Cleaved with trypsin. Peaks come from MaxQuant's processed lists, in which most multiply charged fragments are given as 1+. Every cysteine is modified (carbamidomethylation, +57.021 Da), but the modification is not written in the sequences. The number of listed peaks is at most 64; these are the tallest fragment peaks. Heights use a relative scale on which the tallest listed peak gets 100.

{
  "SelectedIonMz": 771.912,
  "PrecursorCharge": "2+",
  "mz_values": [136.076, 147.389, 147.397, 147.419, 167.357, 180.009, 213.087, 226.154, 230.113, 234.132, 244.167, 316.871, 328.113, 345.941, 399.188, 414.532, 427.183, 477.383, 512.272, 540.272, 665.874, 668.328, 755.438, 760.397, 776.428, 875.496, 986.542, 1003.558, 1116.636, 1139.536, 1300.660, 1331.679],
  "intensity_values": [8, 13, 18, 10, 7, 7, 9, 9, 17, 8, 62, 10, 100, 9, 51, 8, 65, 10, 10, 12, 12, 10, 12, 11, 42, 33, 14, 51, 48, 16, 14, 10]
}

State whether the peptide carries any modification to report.
No, none to report.

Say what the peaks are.
244.167 y2 +PK
776.428 y6
875.496 y7 +V
1003.558 y8 +Q
1116.636 y9 +L
665.874 y11^2+ +DV
213.087 b2 +PD
328.113 b3 +D
427.183 b4 +V
540.272 b5 +L
668.328 b6 +Q
226.154 y2-H2O
986.542 y8-NH3
399.188 a4
512.272 a5

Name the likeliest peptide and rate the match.
PDDVLQVFKQEPK
How sure: almost certain, 99%

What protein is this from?
Bleomycin hydrolase (LOC113502864, A0A7E5WI75, Trichoplusia ni), residues 454 to 466.

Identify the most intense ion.
At m/z 328.113: b3, corresponding to the first 3 residues (PDD), charge 1+.

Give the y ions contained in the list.
y2, y6, y7, y8, y9 and y11.